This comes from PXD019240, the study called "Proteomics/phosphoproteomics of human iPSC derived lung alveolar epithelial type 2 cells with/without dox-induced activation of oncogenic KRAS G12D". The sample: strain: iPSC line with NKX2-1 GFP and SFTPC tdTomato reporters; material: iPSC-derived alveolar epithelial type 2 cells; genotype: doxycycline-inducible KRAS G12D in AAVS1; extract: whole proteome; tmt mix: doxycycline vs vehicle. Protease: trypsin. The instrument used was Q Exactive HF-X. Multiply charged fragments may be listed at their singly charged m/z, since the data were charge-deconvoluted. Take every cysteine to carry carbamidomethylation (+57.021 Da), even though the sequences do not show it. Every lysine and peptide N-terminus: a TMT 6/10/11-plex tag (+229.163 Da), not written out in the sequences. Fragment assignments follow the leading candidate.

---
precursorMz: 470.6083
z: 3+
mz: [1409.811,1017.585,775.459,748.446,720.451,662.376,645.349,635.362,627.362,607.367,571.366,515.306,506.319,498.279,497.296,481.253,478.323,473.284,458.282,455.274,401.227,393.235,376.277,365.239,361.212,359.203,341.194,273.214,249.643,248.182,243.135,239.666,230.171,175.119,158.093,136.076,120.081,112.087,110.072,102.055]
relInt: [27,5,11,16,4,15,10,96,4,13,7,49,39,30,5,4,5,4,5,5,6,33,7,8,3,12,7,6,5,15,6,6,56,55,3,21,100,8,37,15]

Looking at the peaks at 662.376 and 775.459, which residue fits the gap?
Observed 113.083, residue mass 113.084, matched to leucine or isoleucine (L/I).

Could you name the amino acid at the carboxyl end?
R (arginine).

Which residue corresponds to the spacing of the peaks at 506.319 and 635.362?
The peaks are 129.043 apart, matching glutamate (E) with residue mass 129.043.

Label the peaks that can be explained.
y1: 175.119
y4: 515.306
y5: 662.376
y6: 775.459
y8: 1017.585
b1: 393.235
b2: 506.319
b3: 635.362
b4: 748.446
y1-NH3: 158.093
y3-NH3: 401.227
y4-H2O: 497.296
y4-NH3: 498.279
y4-NH3^2: 249.643
y5-NH3: 645.349
a1: 365.239
a2: 478.323
a3: 607.367
a4: 720.451
p: 1409.811
internal IE: 243.135
internal PSR: 341.194
E immonium: 102.055
R-NH3 immonium: 112.087
F immonium: 120.081
Y immonium: 136.076
intact tag: 230.171

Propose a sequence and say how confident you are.
YIEIFPSRR
How sure: confident

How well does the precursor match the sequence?
m/z calculated: 470.6083. Resulting error: +0.1 ppm.

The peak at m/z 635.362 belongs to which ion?
Peak at m/z 635.362, assigned b3: the first 3 residues (YIE), charge 1+.